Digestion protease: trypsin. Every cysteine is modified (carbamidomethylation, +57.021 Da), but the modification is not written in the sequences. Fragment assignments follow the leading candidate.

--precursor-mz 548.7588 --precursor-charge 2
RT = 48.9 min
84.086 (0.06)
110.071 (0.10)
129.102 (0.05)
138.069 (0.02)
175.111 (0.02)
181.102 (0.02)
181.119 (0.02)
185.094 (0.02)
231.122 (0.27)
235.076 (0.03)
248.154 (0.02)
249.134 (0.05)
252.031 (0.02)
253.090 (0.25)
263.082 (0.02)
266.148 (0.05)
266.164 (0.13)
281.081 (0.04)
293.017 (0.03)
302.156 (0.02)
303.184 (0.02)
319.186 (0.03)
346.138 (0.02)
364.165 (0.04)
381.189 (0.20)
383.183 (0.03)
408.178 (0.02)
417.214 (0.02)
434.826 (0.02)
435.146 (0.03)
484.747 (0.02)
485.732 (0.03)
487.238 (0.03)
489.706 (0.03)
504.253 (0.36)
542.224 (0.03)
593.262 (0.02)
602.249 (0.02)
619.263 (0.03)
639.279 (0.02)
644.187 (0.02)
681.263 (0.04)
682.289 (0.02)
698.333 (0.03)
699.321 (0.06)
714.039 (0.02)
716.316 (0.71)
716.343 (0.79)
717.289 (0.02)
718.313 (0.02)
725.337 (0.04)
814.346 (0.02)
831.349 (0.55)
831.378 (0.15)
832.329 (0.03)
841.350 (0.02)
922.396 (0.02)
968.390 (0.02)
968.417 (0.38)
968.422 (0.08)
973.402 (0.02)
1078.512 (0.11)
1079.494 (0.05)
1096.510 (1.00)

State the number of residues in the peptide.
9 amino acid residues.

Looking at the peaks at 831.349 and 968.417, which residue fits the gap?
Gap 137.068: histidine (H), residue mass 137.059.

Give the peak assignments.
y3 +NQR 417.214 | y4 +S 504.253 | y6 +PD 716.343 | y7 +D 831.349 | y8 +H 968.417 | b2 +KH 266.164 | b3 +D 381.189 | b5 +PD 593.262 | b8 +SNQ 922.396 | y5-NH3 602.249 | y6-H2O 698.333 | y7-NH3 814.346 | b2-H2O 248.154 | b2-NH3 249.134 | b3-NH3 364.165 | p 1096.510 | HD internal 253.090 | Imm-H 110.071

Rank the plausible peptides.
{"KHDPDSNQR": "very high, 99%"}

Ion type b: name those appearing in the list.
b2, b3, b5 and b8.